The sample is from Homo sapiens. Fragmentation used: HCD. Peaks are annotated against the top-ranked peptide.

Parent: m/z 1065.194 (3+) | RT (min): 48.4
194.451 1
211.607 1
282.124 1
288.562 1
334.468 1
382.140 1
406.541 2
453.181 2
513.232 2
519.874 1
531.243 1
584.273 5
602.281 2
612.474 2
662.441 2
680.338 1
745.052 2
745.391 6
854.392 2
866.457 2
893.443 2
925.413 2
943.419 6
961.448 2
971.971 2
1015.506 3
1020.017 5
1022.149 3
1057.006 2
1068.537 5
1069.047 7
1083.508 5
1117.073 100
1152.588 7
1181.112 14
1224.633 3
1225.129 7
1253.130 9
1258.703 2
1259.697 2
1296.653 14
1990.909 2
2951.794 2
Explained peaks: y17 2+ (893.443); y20 2+ (1020.017); y21 2+ (1068.537); y22 2+ (1117.073); y23 2+ (1152.588); y24 2+ (1181.112); y25 2+ (1224.633); y26 2+ (1253.130); y27 2+ (1296.653); b7 (602.281); b7-H2O (584.273); b12-H2O (943.419); y21 2+ 13C (1069.047); y25 2+ 13C (1225.129)
Proposed peptide: ASGASDLSGSGAPPPGVGAQAAAAAEEEEREVVR
Probability correct: 90%
Modified residues: none
Formula: C131H213N41O52
Theoretical neutral mass: 3192.5283 Da
Bond coverage: 9 of 33
Protein match: TBC1 domain family member 25 (TBC1D25, Q3MII6)
Position in protein: 4-37
Stretches of unproven order: A1-L7, P15-V17, G18-R34